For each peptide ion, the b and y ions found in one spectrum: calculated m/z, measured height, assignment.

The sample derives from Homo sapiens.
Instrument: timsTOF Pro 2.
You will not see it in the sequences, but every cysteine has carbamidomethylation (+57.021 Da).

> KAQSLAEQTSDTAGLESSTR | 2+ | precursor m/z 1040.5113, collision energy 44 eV
328.198 100 b3
450.231 86 y4
599.351 96 b6
1044.532 65 b10
1352.629 44 y13

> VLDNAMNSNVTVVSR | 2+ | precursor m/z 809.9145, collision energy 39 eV
262.151 43 y2
328.187 34 b3
361.219 75 y3
442.230 30 b4
460.288 32 y4
513.267 59 b5
561.336 100 y5
644.307 68 b6
660.404 41 y6
774.447 34 y7
845.382 29 b8
861.479 21 y8
975.522 20 y9
1106.562 30 y10
1159.541 25 b11
1177.599 25 y11
1291.642 34 y12
1406.669 33 y13

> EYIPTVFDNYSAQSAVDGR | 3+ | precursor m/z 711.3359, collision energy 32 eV
293.113 81 b2
406.197 100 b3
517.273 61 y5
604.298 80 b5
604.305 13 y6
732.363 67 y7
803.401 17 y8
863.905 97 y16²⁺
890.433 63 y9
1079.504 67 b9